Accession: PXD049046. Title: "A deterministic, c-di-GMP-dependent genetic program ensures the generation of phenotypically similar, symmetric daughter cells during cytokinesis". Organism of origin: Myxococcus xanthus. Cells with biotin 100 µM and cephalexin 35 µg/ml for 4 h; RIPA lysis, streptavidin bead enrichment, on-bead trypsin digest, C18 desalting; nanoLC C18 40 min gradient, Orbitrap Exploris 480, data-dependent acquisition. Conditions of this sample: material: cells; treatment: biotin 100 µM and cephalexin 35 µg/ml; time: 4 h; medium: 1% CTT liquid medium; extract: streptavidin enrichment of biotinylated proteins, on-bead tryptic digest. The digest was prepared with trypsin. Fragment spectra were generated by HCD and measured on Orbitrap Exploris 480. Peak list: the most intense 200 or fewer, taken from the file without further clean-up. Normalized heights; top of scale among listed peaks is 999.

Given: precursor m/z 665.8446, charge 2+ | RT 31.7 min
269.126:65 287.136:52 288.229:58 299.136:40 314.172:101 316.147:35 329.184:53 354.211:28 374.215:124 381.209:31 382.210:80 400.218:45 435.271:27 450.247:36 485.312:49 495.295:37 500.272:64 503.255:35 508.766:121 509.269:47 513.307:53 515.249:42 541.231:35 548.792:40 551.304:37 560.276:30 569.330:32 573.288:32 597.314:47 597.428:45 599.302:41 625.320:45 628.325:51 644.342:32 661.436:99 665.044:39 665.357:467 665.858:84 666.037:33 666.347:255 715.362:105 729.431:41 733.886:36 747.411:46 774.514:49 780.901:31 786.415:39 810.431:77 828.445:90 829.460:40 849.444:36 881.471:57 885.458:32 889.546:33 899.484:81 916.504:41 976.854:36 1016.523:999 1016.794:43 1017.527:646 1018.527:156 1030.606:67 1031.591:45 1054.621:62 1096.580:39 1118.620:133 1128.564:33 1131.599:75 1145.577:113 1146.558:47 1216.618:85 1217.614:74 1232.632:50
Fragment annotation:
715.362,b8
828.445,b9
899.484,b10
382.210,b5-H2O
810.431,b9-H2O
1131.599,y11
269.126,b4-H2O
881.471,b10-H2O
513.307,b6
329.184,internal AGSL
287.136,b4
485.312,a6
400.218,b5
599.302,y6-NH3
1096.580,b12-H2O
495.295,b6-H2O
503.255,y5
Peptide candidates:
  AAGSLLSDLAQSTP (confidence 0.99)
PTMs: none
Calculated mass: 1329.6776 Da
Mass error: -2.2 ppm
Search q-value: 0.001
Cleavage: one end was not made by the enzyme